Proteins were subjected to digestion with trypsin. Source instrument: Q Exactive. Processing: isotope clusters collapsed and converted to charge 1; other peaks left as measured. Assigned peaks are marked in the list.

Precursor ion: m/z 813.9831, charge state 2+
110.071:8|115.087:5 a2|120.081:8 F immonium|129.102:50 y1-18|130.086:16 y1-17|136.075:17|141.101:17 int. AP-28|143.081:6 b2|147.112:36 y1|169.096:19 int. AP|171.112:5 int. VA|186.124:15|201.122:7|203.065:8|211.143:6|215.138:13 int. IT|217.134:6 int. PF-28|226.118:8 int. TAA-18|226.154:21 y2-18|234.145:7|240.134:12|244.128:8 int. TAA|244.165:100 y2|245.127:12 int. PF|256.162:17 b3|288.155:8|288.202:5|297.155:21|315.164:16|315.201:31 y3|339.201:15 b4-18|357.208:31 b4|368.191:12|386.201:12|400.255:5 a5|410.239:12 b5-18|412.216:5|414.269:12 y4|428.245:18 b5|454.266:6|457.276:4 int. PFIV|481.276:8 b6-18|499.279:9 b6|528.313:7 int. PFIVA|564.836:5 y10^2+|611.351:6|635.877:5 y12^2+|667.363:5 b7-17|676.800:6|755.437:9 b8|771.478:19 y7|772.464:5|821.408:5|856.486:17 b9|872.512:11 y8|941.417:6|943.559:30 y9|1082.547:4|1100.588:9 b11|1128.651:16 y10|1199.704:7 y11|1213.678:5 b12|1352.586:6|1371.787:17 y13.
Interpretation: AAITAAK(+57.02)ATPFIVAPK
Confidence: 0.90
Precursor error: +0.7 ppm; Intensity explained: 76%; Observed mass: 1625.952 Da; Order not shown by the fragments: P10-F11